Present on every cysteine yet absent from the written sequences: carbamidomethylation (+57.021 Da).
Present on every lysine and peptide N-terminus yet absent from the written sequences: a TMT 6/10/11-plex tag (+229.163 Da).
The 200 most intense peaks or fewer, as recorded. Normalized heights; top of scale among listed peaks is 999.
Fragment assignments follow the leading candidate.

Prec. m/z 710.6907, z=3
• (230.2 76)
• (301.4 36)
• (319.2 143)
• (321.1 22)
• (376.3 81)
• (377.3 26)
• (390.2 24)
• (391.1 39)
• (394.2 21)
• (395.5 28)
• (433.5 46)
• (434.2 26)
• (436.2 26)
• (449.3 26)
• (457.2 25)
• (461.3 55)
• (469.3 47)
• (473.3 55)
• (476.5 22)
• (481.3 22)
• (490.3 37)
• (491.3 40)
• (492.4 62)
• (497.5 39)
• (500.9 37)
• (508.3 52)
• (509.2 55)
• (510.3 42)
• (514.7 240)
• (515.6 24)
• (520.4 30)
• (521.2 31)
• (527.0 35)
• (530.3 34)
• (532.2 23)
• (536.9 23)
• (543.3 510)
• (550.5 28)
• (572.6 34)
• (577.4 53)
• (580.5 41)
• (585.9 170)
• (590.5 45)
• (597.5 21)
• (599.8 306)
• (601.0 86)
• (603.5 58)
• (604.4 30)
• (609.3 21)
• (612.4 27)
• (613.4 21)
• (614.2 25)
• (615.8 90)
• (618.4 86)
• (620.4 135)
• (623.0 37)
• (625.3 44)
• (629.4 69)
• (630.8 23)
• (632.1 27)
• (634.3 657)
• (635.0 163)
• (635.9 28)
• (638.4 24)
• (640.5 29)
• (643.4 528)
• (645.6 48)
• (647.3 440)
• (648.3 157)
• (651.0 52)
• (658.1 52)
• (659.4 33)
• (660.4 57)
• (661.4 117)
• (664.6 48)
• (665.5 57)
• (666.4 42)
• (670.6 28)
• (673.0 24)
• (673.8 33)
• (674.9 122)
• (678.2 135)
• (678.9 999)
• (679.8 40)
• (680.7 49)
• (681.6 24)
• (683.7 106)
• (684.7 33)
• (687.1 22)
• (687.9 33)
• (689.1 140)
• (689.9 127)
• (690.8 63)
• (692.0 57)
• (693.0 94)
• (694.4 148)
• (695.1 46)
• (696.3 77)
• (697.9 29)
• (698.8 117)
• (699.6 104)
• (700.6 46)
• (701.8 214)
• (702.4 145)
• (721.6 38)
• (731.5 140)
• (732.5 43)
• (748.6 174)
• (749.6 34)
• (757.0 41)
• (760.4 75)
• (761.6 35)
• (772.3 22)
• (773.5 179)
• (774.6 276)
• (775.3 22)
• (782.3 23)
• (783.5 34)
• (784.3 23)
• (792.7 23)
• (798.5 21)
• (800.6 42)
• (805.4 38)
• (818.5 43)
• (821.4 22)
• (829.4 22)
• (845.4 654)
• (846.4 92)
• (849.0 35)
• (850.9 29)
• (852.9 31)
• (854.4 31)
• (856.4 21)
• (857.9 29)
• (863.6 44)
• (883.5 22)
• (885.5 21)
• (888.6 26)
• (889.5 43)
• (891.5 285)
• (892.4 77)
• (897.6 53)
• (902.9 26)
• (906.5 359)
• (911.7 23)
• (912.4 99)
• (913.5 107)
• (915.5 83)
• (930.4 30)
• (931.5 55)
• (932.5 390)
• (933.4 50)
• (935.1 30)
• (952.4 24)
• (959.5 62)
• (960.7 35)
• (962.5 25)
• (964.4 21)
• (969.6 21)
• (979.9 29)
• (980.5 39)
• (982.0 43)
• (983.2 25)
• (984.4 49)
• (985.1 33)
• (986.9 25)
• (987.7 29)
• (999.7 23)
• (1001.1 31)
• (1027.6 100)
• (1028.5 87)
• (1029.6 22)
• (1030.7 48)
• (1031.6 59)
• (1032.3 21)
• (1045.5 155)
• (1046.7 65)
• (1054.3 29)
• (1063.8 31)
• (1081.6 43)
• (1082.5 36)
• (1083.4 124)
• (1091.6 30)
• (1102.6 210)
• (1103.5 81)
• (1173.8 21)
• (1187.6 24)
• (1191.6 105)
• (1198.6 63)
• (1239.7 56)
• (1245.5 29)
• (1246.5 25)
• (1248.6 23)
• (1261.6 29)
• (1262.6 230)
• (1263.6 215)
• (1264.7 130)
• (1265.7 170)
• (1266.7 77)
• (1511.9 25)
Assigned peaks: y3 at 319.2; y5 at 521.2; b8 2+ at 543.3; b9 2+ at 599.8; b4 at 618.4; y13 2+ at 620.4; y6 at 634.3; b10 2+ at 643.4; b5 at 731.5; b5 M+1 at 732.5; y9 at 845.4; y9 M+1 at 846.4; b6 at 891.5; b6 M+1 at 892.4; b16 2+ at 906.5; y18 2+ at 915.5; y10 at 932.5; y10 M+1 at 933.4; y11-H2O at 1027.6; y11 at 1045.5; y12 at 1102.6; y12 M+1 at 1103.5; b9 at 1198.6; y13 at 1239.7
Best match: APGYICHGLSPGGLSN[+0.9840]GSR [0.98]
Theoretical neutral mass: 2129.0527 Da; Bonds covered: 11 of 18; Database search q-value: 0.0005; Species: Homo sapiens; Observed mass: 2129.050 Da

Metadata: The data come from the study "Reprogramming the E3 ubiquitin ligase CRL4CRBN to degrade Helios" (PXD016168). The sample material stems from Homo sapiens. Sample conditions: run type: fraction series; strain: Jurkat; material: cells; health: T-cell acute lymphoblastic leukemia cell line; time: 4 hours; tmt channels: vehicle (DMSO) x3, ALV1 1 µM, ALV2 1 µM; fraction: 7. Enzyme: trypsin. Spectra from Orbitrap Fusion Lumos, fragmentation method CID. Fragment masses are of low resolution, good to about 0.5 m/z.